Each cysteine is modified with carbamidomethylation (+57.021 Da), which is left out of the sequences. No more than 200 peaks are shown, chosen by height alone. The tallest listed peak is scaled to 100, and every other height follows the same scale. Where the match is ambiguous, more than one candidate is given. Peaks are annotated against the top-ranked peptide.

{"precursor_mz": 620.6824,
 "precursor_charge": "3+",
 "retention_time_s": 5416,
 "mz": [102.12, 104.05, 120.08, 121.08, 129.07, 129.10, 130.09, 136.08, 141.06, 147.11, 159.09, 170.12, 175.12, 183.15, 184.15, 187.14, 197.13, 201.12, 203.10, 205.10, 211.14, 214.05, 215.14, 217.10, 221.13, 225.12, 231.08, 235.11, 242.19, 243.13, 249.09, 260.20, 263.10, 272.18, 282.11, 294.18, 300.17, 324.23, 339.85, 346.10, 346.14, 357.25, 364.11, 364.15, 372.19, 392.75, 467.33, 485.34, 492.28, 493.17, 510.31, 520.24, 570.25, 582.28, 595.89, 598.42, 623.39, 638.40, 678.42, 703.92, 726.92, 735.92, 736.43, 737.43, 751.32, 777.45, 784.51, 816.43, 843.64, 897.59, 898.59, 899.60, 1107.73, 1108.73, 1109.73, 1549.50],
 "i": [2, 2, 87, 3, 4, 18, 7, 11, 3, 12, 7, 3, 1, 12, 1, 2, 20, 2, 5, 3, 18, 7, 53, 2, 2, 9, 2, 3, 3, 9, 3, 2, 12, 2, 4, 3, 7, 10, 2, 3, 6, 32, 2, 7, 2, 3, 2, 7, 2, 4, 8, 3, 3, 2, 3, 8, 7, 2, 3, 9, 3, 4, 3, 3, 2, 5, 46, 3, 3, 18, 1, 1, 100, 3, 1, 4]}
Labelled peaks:
m/z 147.11: y(1)
m/z 260.20: y(2)
m/z 357.25: y(3)
m/z 485.34: y(4)
m/z 598.42: y(5)
m/z 784.51: y(6)
m/z 392.75: y(6)++
m/z 897.59: y(7)
m/z 1107.73: y(9)
m/z 678.42: y(11)++
m/z 735.92: y(12)++
m/z 243.13: b(2)
m/z 129.10: y(1)-H2O
m/z 130.09: y(1)-NH3
m/z 242.19: y(2)-H2O
m/z 467.33: y(4)-H2O
m/z 703.92: y(12)-CH4SO++
m/z 726.92: y(12)-H2O++
m/z 225.12: b(2)-H2O
m/z 372.19: b(3)-H2O
m/z 215.14: a(2)
m/z 183.15: internal PL-CO
m/z 211.14: internal PL
m/z 231.08: internal TM[Oxidation]-H2O
m/z 235.11: internal FD-CO
m/z 249.09: internal TM[Oxidation]
m/z 263.10: internal FD
m/z 272.18: internal IW-CO
m/z 300.17: internal IW
m/z 324.23: internal PLI
m/z 346.14: internal TM[Oxidation]P
m/z 364.15: internal FDT
m/z 510.31: internal PLIW
m/z 623.39: internal PLIWL
m/z 104.05: imm M
m/z 120.08: imm F
m/z 159.09: imm W
m/z 121.08: imm F isotope
m/z 184.15: internal PL-CO isotope
m/z 898.59: y(7) isotope
m/z 1108.73: y(9) isotope
m/z 1109.73: y(9) 2nd isotope
Proposed sequence: ELFDTM[Oxidation]PLIWLKPLK
Est. probability: 99%
Mods: oxidation on M6 | Monoisotopic mass: 1859.0267 Da | Matched intensity: 82% | Cleavages seen: 11 of 14 | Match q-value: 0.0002 | Protein match: Dynein axonemal heavy chain 7 (Dhc36C, A0A6H2EJG3) | Location: 3988-4002 | Species: Drosophila melanogaster

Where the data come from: The specimen is from Drosophila melanogaster. Sample conditions: strain: w1118; material: sperm from seminal vesicles; time: 7 days old; medium: cornmeal medium. Proteins were subjected to digestion with trypsin. Spectrometer: Q Exactive.